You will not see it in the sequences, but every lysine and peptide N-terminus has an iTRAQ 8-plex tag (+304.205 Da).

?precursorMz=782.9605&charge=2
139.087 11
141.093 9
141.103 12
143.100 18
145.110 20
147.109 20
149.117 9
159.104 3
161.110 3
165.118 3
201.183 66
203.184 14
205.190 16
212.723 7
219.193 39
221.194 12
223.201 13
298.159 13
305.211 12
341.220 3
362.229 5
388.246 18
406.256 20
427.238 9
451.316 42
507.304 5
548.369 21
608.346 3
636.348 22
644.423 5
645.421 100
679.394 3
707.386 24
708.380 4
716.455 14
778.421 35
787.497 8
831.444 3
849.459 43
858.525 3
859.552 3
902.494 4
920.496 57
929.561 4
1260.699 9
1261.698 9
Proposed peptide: TTEAAAAPPK
Est. probability: 99%
Monoisotopic mass: 1563.9082 Da; Mass error: -1.1 ppm; Explained intensity: 54%; Protein match: Brain abundant membrane attached signal protein 1 (A0A3Q1H150); Position in protein: 166-175; Observed mass: 1563.906 Da; Order taken from the database: none
Fragment ions:
mz,ion
305.211,tag ion
406.256,b(1)+
451.316,y(1)+
507.304,b(2)+
548.369,y(2)+
636.348,b(3)+
645.421,y(3)+
679.394,a(4)+
707.386,b(4)+
716.455,y(4)+
778.421,b(5)+
787.497,y(5)+
831.444,b(6)-H2O+
849.459,b(6)+
858.525,y(6)+
920.496,b(7)+
929.561,y(7)+

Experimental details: Sample origin: Acanthochromis polyacanthus. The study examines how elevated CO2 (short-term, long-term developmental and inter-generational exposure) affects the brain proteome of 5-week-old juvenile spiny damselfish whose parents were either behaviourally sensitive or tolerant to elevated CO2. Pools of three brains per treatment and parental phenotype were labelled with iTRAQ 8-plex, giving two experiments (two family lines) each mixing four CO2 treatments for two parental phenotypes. Conditions of this sample: material: whole brain; time: juvenile, 5 weeks old; extract: protein, tryptic peptides, SCX fractionated; mixed channels: control and elevated CO2 (short-term, long-term, inter-generational) for sensitive and tolerant parental phenotypes. Digestion was done with trypsin. Note that the instrument was Q Exactive HF.